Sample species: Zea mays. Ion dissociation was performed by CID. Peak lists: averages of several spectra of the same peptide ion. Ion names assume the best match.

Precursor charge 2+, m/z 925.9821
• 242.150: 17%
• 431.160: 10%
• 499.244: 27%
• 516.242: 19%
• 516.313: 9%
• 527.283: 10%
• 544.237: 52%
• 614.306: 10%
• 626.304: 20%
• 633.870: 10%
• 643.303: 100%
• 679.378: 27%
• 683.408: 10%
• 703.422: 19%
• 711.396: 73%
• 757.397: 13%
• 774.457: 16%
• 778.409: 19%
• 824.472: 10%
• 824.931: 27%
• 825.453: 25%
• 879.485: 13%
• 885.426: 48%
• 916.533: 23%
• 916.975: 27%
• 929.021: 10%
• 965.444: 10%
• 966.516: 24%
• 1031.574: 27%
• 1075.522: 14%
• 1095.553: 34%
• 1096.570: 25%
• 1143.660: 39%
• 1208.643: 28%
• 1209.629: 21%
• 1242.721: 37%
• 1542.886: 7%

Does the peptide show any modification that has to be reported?
No.

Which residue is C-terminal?
Residue: arginine (R).

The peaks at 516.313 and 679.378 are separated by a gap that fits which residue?
The observed gap, 163.065, agrees with the residue mass of tyrosine (Y), 163.063.

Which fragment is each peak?
431.160 -> b4, 516.242 -> a5, 516.313 -> y4, 544.237 -> b5, 643.303 -> b6, 679.378 -> y5, 774.457 -> y6-H2O, 824.931 -> y14 2+, 879.485 -> y7, 885.426 -> b8, 916.975 -> prec-H2O 2+, 966.516 -> y8, 1095.553 -> y9, 1096.570 -> y9 isotope, 1208.643 -> y10, 1209.629 -> y10 isotope

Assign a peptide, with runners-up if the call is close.
SDPMLVLESSLYVLER
Assignment confidence: 0.99